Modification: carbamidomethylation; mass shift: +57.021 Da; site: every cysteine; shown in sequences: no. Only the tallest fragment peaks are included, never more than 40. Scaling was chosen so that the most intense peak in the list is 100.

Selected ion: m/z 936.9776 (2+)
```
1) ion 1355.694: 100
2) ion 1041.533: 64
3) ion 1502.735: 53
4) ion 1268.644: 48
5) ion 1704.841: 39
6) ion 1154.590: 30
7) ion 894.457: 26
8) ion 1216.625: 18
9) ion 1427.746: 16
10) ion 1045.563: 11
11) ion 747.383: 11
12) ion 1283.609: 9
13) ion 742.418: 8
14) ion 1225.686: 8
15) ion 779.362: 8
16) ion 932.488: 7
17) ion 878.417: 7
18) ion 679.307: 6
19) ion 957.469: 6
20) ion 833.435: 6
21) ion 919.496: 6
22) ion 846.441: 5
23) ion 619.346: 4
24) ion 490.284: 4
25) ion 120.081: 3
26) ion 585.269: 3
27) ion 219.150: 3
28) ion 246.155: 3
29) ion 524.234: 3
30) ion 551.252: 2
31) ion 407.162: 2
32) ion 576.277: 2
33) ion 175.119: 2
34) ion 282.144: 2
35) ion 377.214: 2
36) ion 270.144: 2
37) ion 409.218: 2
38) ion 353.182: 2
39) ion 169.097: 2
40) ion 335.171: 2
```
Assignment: APTTFSNLFFQELTTR (0.99)
Mods: none | Formula: C86H129N21O26 | Theoretical neutral mass: 1871.9418 Da | Mass error: -0.6 ppm | Bonds covered: 10 of 15 | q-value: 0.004 | Observed mass: 1871.941 Da | Termini: one end was not made by the enzyme | Residues the ladder does not order: A1-P2, N7-L8, F10-Q11, E12-L13
Matched peaks:
1355.694,y11
1041.533,y8
1502.735,y12
1268.644,y10
1704.841,y14
894.457,y7
619.346,y5
120.081,immonium F
175.119,y1
377.214,y3
270.144,b3
353.182,b4-H2O
169.097,b2

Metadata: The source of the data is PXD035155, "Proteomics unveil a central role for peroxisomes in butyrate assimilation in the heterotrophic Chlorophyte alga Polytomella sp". Sample origin: Polytomella sp. SAG 198.80. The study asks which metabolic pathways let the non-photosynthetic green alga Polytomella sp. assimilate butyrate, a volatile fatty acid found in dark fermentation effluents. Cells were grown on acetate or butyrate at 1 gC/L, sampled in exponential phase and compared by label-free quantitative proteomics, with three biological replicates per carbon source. Total cell proteins stacked in 12% SDS-PAGE, in-gel trypsin digestion; nanoLC-MS/MS on Ultimate 3000 RSLCnano with C18 column (80 min gradient) and Q Exactive HF; label-free MS1 quantification. Sample conditions: strain: SAG 198.80; material: cells; medium: HBP medium with butyrate (1 gC/L); time: exponential growth phase. The enzyme used for digestion was trypsin. Acquisition was done on Q Exactive HF.